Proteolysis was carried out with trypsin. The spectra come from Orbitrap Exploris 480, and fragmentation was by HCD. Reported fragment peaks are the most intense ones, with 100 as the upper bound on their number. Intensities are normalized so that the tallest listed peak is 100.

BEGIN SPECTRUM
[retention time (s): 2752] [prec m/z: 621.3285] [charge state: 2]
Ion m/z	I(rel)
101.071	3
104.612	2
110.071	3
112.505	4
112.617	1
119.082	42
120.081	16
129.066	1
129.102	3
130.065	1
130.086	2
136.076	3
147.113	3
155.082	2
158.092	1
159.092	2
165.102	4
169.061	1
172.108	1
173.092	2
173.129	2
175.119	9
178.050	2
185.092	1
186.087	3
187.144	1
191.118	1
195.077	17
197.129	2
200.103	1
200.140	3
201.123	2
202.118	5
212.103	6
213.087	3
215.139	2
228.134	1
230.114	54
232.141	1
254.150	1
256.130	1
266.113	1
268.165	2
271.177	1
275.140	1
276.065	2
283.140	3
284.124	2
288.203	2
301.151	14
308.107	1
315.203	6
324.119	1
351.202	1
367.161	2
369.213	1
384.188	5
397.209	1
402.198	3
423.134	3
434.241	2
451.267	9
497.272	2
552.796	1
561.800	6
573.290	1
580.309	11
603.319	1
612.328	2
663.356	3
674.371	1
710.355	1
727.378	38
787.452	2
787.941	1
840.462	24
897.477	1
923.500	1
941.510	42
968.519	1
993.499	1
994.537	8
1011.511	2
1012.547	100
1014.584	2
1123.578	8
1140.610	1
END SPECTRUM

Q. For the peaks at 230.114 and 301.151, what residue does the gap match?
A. It works out to 71.037, which fits alanine (A) (residue mass 71.037).

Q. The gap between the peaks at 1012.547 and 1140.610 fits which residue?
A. That is a gap of 128.063, so it matches glutamine (Q) (residue mass 128.059).

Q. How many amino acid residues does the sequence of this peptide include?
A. Length: 10 residues.

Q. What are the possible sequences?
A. TQATLFEYLR (prob. 99%)

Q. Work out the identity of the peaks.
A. imm. Q 101.071, imm. F 120.081, imm. Y 136.076, int. AT-H2O 155.082, y1-NH3 158.092, int. QA-CO 172.108, int. AT 173.092, y1 175.119, int. TL-CO 187.144, int. TL-H2O 197.129, int. QA 200.103, a2 202.118, b2-H2O 212.103, b2-NH3 213.087, int. TL 215.139, b2 230.114, y2-NH3 271.177, b3-H2O 283.140, b3-NH3 284.124, y2 288.203, b3 301.151, b4-H2O 384.188, b4 402.198, y3-NH3 434.241, y3 451.267, b5-H2O 497.272, y9-H2O++ 561.800, y4 580.309, p-H2O++ 612.328, y5-NH3 710.355, y5 727.378, y6 840.462, y7-H2O 923.500, y7 941.510, y8-H2O 994.537, y8 1012.547, y9-NH3 1123.578, y9 1140.610

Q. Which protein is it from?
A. Cyclic dehypoxanthine futalosine synthase (mqnC, A0A845VTP8, Streptomyces albidoflavus), residues 268 to 277.

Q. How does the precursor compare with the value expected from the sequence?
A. The m/z should be 621.3299 in theory, so the error is -2.2 ppm.

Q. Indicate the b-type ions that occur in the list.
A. b2, b3 and b4.

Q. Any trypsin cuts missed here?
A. No.